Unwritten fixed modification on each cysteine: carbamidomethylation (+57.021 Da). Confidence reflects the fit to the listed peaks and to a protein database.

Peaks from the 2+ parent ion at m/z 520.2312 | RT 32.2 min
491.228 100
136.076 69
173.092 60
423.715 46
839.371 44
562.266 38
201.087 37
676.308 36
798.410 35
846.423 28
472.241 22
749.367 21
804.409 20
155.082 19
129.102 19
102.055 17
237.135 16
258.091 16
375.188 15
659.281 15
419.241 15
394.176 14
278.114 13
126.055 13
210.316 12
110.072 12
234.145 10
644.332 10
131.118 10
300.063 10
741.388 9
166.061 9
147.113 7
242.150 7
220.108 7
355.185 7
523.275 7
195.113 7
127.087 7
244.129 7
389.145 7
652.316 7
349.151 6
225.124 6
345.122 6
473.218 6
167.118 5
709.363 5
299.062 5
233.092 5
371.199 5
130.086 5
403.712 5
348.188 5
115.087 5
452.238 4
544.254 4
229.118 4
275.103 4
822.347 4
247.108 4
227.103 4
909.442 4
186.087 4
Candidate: AEYNAPCSK 0.99
Mods: only the fixed ones
Chemical formula: C43H66N12O16S
Precursor mass error: +3.7 ppm
Intensity explained: 54%
Protein's organism: Homo sapiens
Observed mass: 1038.448 Da
Order taken from the database: A1-E2
Explained peaks: 147.113: y1; 234.145: y2; 394.176: y3; 491.228: y4; 562.266: y5; 676.308: y6; 839.371: y7; 201.087: b2; 129.102: y1-H2O; 130.086: y1-NH3; 473.218: y4-H2O; 544.254: y5-H2O; 659.281: y6-NH3; 822.347: y7-NH3; 173.092: a2; 186.087: int(NA); 258.091: int(PC); 278.114: int(YN); 345.122: int(PCS); 349.151: int(YNA); 102.055: imm. E; 136.076: imm. Y

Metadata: The sample material stems from Homo sapiens. The method of fragmentation was HCD.